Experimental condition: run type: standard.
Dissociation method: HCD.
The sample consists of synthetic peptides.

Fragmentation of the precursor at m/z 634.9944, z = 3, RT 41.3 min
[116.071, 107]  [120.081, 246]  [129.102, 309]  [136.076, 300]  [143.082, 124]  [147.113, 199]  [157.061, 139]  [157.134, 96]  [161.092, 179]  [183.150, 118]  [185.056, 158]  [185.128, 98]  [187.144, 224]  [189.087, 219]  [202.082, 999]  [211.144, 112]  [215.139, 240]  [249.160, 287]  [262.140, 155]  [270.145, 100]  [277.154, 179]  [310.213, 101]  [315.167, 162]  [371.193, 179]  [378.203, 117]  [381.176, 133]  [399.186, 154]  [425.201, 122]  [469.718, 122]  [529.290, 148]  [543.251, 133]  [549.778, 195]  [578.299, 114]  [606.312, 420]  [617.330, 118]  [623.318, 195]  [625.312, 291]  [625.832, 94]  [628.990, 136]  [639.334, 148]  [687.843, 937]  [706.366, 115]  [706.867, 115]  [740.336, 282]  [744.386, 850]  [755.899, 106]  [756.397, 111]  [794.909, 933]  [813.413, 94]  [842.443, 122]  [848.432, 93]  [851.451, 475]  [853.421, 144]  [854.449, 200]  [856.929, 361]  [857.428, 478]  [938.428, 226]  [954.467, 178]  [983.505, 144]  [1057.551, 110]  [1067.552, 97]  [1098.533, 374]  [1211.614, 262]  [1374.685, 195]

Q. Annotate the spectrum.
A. y1-H2O at 129.102, imm. Y at 136.076, y1 at 147.113, b2-NH3 at 185.056, internal LT-CO at 187.144, b2 at 202.082, internal LT at 215.139, internal LY-CO at 249.160, y2 at 262.140, internal LY at 277.154, b3 at 315.167, internal TLY at 378.203, b4-NH3 at 399.186, y3 at 425.201, y10++ at 606.312, precursor-H2O+++ at 628.990, y5 at 639.334, y11++ at 687.843, y12++ at 744.386, y13++ at 794.909, y14-H2O++ at 842.443, y14++ at 851.451, y8 at 983.505, y9 at 1098.533, y10 at 1211.614, y11 at 1374.685

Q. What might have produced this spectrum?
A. SNLTLYLDESKTLYDK
Match probability: 99%
Other candidates: none